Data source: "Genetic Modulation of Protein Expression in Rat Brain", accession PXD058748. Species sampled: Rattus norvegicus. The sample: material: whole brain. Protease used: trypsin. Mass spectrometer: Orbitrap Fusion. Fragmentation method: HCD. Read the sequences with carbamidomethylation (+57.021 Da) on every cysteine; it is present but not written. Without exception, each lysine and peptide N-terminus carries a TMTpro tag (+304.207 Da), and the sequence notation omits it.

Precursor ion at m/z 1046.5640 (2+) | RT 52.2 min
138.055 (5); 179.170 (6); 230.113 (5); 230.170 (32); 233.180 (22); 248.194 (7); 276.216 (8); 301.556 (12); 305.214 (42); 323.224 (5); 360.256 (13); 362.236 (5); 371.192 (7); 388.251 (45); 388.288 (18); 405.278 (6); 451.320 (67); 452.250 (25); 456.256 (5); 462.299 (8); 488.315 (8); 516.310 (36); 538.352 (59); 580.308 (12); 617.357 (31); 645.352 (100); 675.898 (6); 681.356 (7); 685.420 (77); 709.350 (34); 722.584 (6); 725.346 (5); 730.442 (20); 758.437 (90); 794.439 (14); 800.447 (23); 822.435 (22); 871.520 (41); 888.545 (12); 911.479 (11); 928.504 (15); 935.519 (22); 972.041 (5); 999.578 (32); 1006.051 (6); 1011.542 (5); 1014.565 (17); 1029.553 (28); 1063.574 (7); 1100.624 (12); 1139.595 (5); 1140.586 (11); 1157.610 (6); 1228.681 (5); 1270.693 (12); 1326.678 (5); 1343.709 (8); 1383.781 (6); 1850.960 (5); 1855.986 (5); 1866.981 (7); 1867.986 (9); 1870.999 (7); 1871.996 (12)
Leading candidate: M[Oxidation]QELLQTQDFSK - 99%
Calculated mass: 2091.1167 Da
Precursor mass error: -1.6 ppm
Share of listed intensity explained: 71%
Bonds covered: 11 of 11
Taxon: Rattus norvegicus
Neutral mass: 2091.113 Da
Marked peaks:
138.055 (5) (?); 179.170 (6) (?); 230.113 (5) (?); 230.170 (32) (?); 233.180 (22) (?); 248.194 (7) (?); 276.216 (8) (?); 301.556 (12) (?); 305.214 (42) (cleaved tag); 323.224 (5) (?); 360.256 (13) (?); 362.236 (5) (?); 371.192 (7) (int(QEL)); 388.251 (45) (?); 388.288 (18) (?); 405.278 (6) (?); 451.320 (67) (y1); 452.250 (25) (b1); 456.256 (5) (?); 462.299 (8) (?); 488.315 (8) (?); 516.310 (36) (b2-CH4SO); 538.352 (59) (y2); 580.308 (12) (b2); 617.357 (31) (?); 645.352 (100) (b3-CH4SO); 675.898 (6) (?); 681.356 (7) (a3); 685.420 (77) (y3); 709.350 (34) (b3); 722.584 (6) (?); 725.346 (5) (?); 730.442 (20) (?); 758.437 (90) (b4-CH4SO); 794.439 (14) (a4); 800.447 (23) (y4); 822.435 (22) (b4); 871.520 (41) (b5-CH4SO); 888.545 (12) (?); 911.479 (11) (y5-NH3); 928.504 (15) (y5); 935.519 (22) (b5); 972.041 (5) (?); 999.578 (32) (b6-CH4SO); 1006.051 (6) (?); 1011.542 (5) (y6-H2O); 1014.565 (17) (precursor-CH4SO++); 1029.553 (28) (y6); 1063.574 (7) (b6); 1100.624 (12) (b7-CH4SO); 1139.595 (5) (y7-H2O); 1140.586 (11) (y7-NH3); 1157.610 (6) (y7); 1228.681 (5) (b8-CH4SO); 1270.693 (12) (y8); 1326.678 (5) (?); 1343.709 (8) (b9-CH4SO); 1383.781 (6) (y9); 1850.960 (5) (?); 1855.986 (5) (?); 1866.981 (7) (?); 1867.986 (9) (?); 1870.999 (7) (?); 1871.996 (12) (?)